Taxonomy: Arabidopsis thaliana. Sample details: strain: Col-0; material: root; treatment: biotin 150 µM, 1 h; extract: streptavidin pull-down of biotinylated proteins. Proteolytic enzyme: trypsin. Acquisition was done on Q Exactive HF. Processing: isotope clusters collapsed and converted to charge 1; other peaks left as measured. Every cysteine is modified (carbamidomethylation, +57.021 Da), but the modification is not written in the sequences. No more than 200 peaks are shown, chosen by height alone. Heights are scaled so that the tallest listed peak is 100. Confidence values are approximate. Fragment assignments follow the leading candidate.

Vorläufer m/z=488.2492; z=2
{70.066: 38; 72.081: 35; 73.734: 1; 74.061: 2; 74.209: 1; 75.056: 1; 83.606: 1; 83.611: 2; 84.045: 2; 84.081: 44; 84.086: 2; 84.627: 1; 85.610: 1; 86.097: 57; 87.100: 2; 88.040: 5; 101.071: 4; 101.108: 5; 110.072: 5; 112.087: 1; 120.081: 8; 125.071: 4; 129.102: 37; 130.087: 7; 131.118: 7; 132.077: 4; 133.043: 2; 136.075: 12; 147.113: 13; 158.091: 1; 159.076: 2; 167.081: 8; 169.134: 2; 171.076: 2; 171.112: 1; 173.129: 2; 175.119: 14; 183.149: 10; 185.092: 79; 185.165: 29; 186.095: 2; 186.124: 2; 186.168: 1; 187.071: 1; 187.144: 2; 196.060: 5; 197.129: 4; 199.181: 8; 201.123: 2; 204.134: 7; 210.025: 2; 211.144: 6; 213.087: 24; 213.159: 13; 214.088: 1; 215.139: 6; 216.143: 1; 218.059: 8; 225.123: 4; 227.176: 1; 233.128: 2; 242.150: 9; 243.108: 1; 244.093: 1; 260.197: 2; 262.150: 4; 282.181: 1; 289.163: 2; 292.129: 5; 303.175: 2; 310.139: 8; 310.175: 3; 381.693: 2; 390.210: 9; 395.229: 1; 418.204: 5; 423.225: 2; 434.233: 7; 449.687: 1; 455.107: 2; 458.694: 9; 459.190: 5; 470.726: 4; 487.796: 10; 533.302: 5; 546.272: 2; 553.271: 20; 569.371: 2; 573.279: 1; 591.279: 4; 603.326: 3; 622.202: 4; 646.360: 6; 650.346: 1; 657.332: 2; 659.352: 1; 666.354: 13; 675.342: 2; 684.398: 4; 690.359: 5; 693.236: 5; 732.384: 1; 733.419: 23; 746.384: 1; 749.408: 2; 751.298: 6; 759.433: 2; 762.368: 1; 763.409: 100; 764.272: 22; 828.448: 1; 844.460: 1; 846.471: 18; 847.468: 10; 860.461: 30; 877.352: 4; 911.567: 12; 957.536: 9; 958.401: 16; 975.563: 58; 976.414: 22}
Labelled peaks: 175.119 = y(1); 303.175 = y(2); 390.210 = y(3); 553.271 = y(4); 666.354 = y(5); 763.409 = y(6); 860.461 = y(7); 213.087 = b(2); 310.139 = b(3); 423.225 = b(4); 158.091 = y(1)-NH3; 746.384 = y(6)-NH3; 292.129 = b(3)-H2O; 88.040 = a(1); 185.092 = a(2); 395.229 = a(4); 183.149 = internal-PL-CO; 211.144 = internal-PL; 70.066 = P immonium; 84.045 = Q-NH3 immonium; 86.097 = L/I immonium; 101.071 = Q immonium; 112.087 = R-NH3 immonium; 136.075 = Y immonium; 87.100 = L/I immonium M+1; 186.095 = a(2) M+1; 214.088 = b(2) M+1
Rank 1: DPPLYSQR 0.99
PTMs: none
Calculated mass: 974.4821 Da
Precursor mass error: +1.7 ppm
Share of listed intensity explained: 42%
Cleavages seen: 7 of 7
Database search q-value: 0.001
Protein: Protein ELC-like (ELCL, Q9FFY6)
Measured neutral mass: 974.484 Da